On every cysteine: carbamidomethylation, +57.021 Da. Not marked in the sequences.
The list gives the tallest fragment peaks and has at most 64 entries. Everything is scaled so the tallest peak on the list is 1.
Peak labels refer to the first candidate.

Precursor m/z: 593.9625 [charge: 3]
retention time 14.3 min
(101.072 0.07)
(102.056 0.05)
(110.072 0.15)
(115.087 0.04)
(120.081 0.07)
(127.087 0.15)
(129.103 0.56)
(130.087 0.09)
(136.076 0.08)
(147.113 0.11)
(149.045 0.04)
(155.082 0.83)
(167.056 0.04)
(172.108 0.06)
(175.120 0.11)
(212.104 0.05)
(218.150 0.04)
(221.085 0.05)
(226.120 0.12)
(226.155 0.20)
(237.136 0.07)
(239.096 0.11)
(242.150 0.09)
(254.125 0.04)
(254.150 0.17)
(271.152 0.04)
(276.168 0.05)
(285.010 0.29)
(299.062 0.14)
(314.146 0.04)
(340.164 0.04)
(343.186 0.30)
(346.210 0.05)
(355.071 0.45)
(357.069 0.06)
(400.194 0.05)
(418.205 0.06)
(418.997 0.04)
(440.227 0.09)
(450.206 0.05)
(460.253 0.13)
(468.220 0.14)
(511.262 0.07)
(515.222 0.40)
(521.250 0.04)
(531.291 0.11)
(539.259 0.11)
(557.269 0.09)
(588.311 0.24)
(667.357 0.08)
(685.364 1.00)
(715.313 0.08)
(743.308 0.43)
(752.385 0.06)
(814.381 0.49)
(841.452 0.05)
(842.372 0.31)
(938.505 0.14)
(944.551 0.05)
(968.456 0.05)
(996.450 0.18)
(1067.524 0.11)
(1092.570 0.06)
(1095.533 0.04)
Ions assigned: 102.056 is imm(E), 127.087 is internal PG-CO, 129.103 is y1-H2O, 130.087 is y1-NH3, 147.113 is y1, 155.082 is internal PG, 218.150 is y2, 226.120 is internal PGA, 254.125 is b2-NH3, 254.150 is internal GVP, 271.152 is b2, 340.164 is internal PGAGG, 343.186 is y9(2+), 346.210 is y4, 400.194 is b3, 460.253 is y6, 515.222 is b4, 531.291 is y7, 539.259 is b12-H2O(2+), 588.311 is y8, 685.364 is y9, 715.313 is a8, 743.308 is b8, 814.381 is a9, 841.452 is y11, 842.372 is b9, 938.505 is y12, 968.456 is a11, 996.450 is b11
Ranked matches: {"NREN[Deamidated]GGGGVPGVPGAGGGAAK": "99%"}
Modifications: deamidation on N4 | Molecular formula: C72H118N26O27 | Explained intensity: 66% | Bond coverage: 14 of 20 | Species: Homo sapiens | Order not shown by the fragments: N1-R2, G18-A19

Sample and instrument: This sample is of Homo sapiens origin. Sample details: material: peripheral blood mononuclear cells; treatment: inflammatory stimulation; extract: nuclear proteins; method: Q Exactive LC-MS/MS. Proteolysis was carried out with trypsin. Fragment ions were generated by HCD.